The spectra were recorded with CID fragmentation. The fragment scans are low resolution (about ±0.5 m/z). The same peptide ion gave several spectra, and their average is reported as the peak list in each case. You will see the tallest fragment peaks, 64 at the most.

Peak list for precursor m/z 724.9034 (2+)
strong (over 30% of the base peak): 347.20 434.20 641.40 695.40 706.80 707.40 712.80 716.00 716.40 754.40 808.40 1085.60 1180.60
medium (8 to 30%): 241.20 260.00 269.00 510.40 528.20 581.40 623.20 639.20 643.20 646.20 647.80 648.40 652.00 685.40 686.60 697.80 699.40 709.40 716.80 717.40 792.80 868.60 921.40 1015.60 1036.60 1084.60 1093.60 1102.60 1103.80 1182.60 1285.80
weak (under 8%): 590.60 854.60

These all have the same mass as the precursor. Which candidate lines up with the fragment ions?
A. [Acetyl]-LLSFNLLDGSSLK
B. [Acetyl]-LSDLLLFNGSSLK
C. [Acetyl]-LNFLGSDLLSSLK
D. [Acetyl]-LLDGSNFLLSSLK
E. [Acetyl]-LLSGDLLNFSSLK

E. Matches (b and y ions) = 10 for A, 7 for B, 7 for C, 11 for D and 19 for E.

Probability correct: 99%
Peak identities:
  347.20 y3
  434.20 y4
  581.40 y5
  695.40 y6
  808.40 y7
  1036.60 y9
  1093.60 y10
  1180.60 y11
  590.60 y11++
  528.20 b5
  641.40 b6
  754.40 b7
  868.60 b8
  1015.60 b9
  1102.60 b10
  1084.60 b10-H2O
  1085.60 b10-NH3
  241.20 a2
  716.00 prec-H2O++